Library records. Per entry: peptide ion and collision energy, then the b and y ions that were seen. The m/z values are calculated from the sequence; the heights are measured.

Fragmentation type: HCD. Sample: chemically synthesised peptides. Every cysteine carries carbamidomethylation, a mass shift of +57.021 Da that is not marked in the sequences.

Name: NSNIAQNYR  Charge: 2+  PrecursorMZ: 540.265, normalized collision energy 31
-----
pic 651.32 intensité 999 y5
pic 202.08 intensité 392 b2
pic 764.40 intensité 312 y6
pic 580.28 intensité 281 y4
pic 878.45 intensité 278 y7
pic 316.13 intensité 185 b3
pic 452.23 intensité 123 y3
pic 429.21 intensité 60 b4
pic 175.12 intensité 56 y1
pic 338.18 intensité 52 y2
pic 965.48 intensité 26 y8
pic 500.25 intensité 13 b5
pic 628.30 intensité 9 b6
pic 382.71 intensité 5 y6^2+
-----

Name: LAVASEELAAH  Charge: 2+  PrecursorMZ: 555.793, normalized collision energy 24
-----
pic 185.13 intensité 999 b2
pic 827.39 intensité 777 y8
pic 756.35 intensité 659 y7
pic 284.20 intensité 591 b3
pic 463.73 intensité 577 y9^2+
pic 926.46 intensité 410 y9
pic 355.23 intensité 225 b4
pic 669.32 intensité 162 y6
pic 298.15 intensité 136 y3
pic 540.28 intensité 130 y5
pic 156.08 intensité 114 y1
pic 997.49 intensité 99 y10
pic 227.11 intensité 94 y2
pic 411.24 intensité 81 y4
pic 499.25 intensité 61 y10^2+
pic 442.27 intensité 45 b5
pic 378.68 intensité 39 y7^2+
pic 700.35 intensité 33 b7
pic 414.20 intensité 26 y8^2+
pic 571.31 intensité 21 b6
pic 813.44 intensité 16 b8
pic 884.47 intensité 9 b9
pic 955.51 intensité 6 b10
pic 335.16 intensité 3 y6^2+
-----

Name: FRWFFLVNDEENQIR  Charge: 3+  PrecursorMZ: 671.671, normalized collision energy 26
-----
pic 897.48 intensité 999 b6
pic 1017.46 intensité 869 y8
pic 784.39 intensité 433 b5
pic 996.55 intensité 433 b7
pic 659.35 intensité 409 y5
pic 903.42 intensité 383 y7
pic 788.39 intensité 294 y6
pic 530.30 intensité 270 y4
pic 449.24 intensité 186 b6^2+
pic 637.32 intensité 125 b4
pic 1116.53 intensité 122 y9
pic 175.12 intensité 117 y1
pic 288.20 intensité 116 y2
pic 509.23 intensité 99 y8^2+
pic 416.26 intensité 82 y3
pic 498.78 intensité 75 b7^2+
pic 1110.59 intensité 64 b8
pic 392.70 intensité 59 b5^2+
pic 490.26 intensité 55 b3
pic 1225.62 intensité 45 b9
pic 558.77 intensité 45 y9^2+
pic 613.31 intensité 18 b9^2+
pic 863.40 intensité 17 b13^2+
pic 304.18 intensité 16 b2
pic 555.80 intensité 14 b8^2+
-----

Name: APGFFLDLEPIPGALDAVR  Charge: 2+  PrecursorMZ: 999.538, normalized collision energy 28
-----
pic 1008.58 intensité 999 y10
pic 798.45 intensité 431 y8
pic 990.49 intensité 424 b9
pic 1137.63 intensité 312 y11
pic 748.37 intensité 277 b7
pic 861.45 intensité 207 b8
pic 1365.74 intensité 205 y13
pic 633.34 intensité 195 b6
pic 1200.63 intensité 161 b11
pic 1478.82 intensité 142 y14
pic 373.19 intensité 130 b4
pic 175.12 intensité 111 y1
pic 520.26 intensité 110 b5
-----

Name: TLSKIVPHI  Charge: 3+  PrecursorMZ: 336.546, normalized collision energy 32
-----
pic 366.21 intensité 999 y3
pic 269.16 intensité 619 y2
pic 465.28 intensité 139 y4
pic 578.37 intensité 93 y5
pic 215.14 intensité 64 b2
pic 397.25 intensité 54 y7^2+
pic 353.73 intensité 54 y6^2+
pic 132.10 intensité 53 y1
pic 543.35 intensité 41 b5
pic 793.49 intensité 37 y7
pic 706.46 intensité 25 y6
pic 430.27 intensité 19 b4
-----

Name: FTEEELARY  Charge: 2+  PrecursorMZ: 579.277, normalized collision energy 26
-----
pic 909.43 intensité 999 y7
pic 780.39 intensité 430 y6
pic 249.12 intensité 318 b2
pic 1010.48 intensité 286 y8
pic 651.35 intensité 263 y5
pic 522.30 intensité 203 y4
pic 409.22 intensité 191 y3
pic 488.74 intensité 94 b8^2+
pic 338.18 intensité 91 y2
pic 505.74 intensité 65 y8^2+
pic 507.21 intensité 51 b4
pic 455.22 intensité 43 y7^2+
pic 378.17 intensité 41 b3
pic 636.25 intensité 38 b5
pic 976.47 intensité 35 b8
pic 182.08 intensité 30 y1
pic 749.34 intensité 23 b6
pic 820.37 intensité 10 b7
-----

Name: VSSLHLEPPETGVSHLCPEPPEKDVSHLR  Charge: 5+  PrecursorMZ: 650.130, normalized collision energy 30
-----
pic 589.32 intensité 999 y10^2+
pic 766.41 intensité 268 b7
pic 667.34 intensité 225 y17^3+
pic 827.74 intensité 208 y22^3+
pic 1177.63 intensité 190 y10
pic 1080.58 intensité 166 y9
pic 726.39 intensité 165 y6
pic 795.39 intensité 141 y21^3+
pic 782.38 intensité 139 y13^2+
pic 540.79 intensité 127 y9^2+
pic 702.37 intensité 99 y12^2+
pic 720.03 intensité 98 y19^3+
pic 611.36 intensité 90 y5
pic 187.11 intensité 84 b2
pic 175.12 intensité 82 y1
pic 854.48 intensité 80 y7
pic 950.97 intensité 80 y16^2+
pic 686.35 intensité 77 y18^3+
pic 512.29 intensité 75 y4
pic 838.92 intensité 70 y14^2+
pic 524.28 intensité 68 b5
pic 432.23 intensité 67 b8^2+
pic 1403.73 intensité 65 y12
pic 637.37 intensité 65 b6
pic 1079.54 intensité 53 y19^2+
pic 907.45 intensité 50 y15^2+
pic 983.53 intensité 45 y8
pic 427.75 intensité 45 y7^2+
pic 605.31 intensité 44 y15^3+
pic 755.37 intensité 42 b21^3+
pic 634.32 intensité 41 y16^3+
pic 908.45 intensité 41 y24^3+
pic 763.04 intensité 40 y20^3+
pic 863.46 intensité 39 b8
pic 1192.59 intensité 33 y21^2+
pic 1029.02 intensité 33 y18^2+
pic 480.76 intensité 24 b9^2+
pic 383.71 intensité 21 b7^2+
pic 1563.76 intensité 20 y13
pic 288.20 intensité 19 y2
pic 393.22 intensité 18 y10^3+
pic 912.45 intensité 15 b25^3+
pic 1144.06 intensité 13 y20^2+
-----

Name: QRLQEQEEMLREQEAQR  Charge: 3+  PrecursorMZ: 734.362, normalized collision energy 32
-----
pic 958.96 intensité 999 y15^2+
pic 175.12 intensité 983 y1
pic 914.44 intensité 919 b14^2+
pic 645.32 intensité 878 y10^2+
pic 580.80 intensité 814 y9^2+
pic 374.21 intensité 674 y3
pic 1013.98 intensité 610 b16^2+
pic 773.87 intensité 550 y12^2+
pic 760.36 intensité 527 y6
pic 838.39 intensité 505 y13^2+
pic 1041.50 intensité 493 b8
pic 912.45 intensité 437 b7
pic 902.42 intensité 385 y14^2+
pic 655.35 intensité 384 b5
pic 631.32 intensité 378 y5
pic 949.95 intensité 375 b15^2+
pic 285.17 intensité 290 b2
pic 721.36 intensité 266 b11^2+
pic 521.25 intensité 219 b8^2+
pic 785.89 intensité 216 b12^2+
pic 503.26 intensité 186 y4
pic 709.84 intensité 164 y11^2+
pic 849.92 intensité 164 b13^2+
pic 1172.54 intensité 153 b9
pic 515.28 intensité 138 y8^2+
pic 783.41 intensité 128 b6
pic 456.73 intensité 125 b7^2+
pic 526.31 intensité 100 b4
pic 458.73 intensité 95 y7^2+
pic 303.18 intensité 89 y2
pic 328.18 intensité 55 b5^2+
pic 398.25 intensité 51 b3
pic 1285.62 intensité 50 b10
pic 586.77 intensité 42 b9^2+
-----